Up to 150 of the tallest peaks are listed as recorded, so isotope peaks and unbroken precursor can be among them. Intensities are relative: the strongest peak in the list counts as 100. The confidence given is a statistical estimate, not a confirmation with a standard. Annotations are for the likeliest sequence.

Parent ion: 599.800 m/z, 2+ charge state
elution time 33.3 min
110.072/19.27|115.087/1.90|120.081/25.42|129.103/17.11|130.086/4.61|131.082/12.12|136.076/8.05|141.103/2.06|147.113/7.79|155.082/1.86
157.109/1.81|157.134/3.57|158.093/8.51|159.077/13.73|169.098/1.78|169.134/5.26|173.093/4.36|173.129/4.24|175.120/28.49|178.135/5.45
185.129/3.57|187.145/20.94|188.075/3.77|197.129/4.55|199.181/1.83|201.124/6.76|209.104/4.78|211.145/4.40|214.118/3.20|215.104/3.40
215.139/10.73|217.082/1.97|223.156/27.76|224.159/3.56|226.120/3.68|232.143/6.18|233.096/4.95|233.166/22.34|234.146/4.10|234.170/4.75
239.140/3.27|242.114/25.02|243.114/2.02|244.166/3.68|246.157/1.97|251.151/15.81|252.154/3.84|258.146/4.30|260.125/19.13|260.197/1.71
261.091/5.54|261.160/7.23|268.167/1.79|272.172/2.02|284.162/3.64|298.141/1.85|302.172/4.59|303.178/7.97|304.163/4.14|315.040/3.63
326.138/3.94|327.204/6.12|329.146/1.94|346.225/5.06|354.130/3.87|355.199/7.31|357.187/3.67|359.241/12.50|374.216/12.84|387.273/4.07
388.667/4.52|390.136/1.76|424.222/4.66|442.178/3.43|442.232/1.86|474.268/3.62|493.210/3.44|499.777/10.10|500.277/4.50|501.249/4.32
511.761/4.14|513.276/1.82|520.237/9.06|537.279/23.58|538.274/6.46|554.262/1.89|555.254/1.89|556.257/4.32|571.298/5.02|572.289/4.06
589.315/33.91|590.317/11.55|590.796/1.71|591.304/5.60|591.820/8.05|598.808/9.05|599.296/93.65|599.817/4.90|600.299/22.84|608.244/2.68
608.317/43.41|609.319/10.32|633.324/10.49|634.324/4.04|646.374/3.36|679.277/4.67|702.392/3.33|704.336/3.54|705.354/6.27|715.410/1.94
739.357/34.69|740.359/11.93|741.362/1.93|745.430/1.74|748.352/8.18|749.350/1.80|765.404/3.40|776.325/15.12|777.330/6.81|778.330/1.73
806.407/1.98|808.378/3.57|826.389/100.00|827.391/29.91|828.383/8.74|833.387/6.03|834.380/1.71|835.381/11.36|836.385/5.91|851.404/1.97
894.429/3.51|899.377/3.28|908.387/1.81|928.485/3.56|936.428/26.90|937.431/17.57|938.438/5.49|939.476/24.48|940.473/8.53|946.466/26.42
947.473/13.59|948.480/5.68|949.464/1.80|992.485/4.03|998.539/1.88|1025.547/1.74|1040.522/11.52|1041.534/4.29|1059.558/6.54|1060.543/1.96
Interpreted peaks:
826.389 → y8
608.317 → y6
739.357 → y7
827.391 → y8 isotope
175.120 → y1
242.114 → b3-H2O
939.476 → y9
537.279 → y5
260.125 → b3
159.077 → b2
374.216 → y4
131.082 → a2
740.359 → y7 isotope
1040.522 → y10
609.319 → y6 isotope
940.473 → y9 isotope
158.093 → y1-NH3
136.076 → Imm-Y
303.178 → y3
355.199 → b4-H2O
302.172 → internal TLS
1041.534 → y10 isotope
511.761 → y10-H2O++
357.187 → y4-NH3
284.162 → internal TLS-H2O
808.378 → y8-H2O
246.157 → y2
741.362 → y7 2nd isotope
442.232 → b5-H2O
157.109 → y1-H2O
590.796 → precursor-H2O++
Proposed peptides:
  SATLSMAYAGAR | 99%
Modifications: none | Monoisotopic mass: 1197.5812 Da | Bond coverage: 10 of 11 | Protein: Malate dehydrogenase, mitochondrial (MDH2, P40926) | Organism: Homo sapiens | Observed mass: 1197.585 Da | Residues whose order the peaks leave open: S1-A2

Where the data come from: The biological source of the sample is Homo sapiens. Peptide fragmentation: HCD.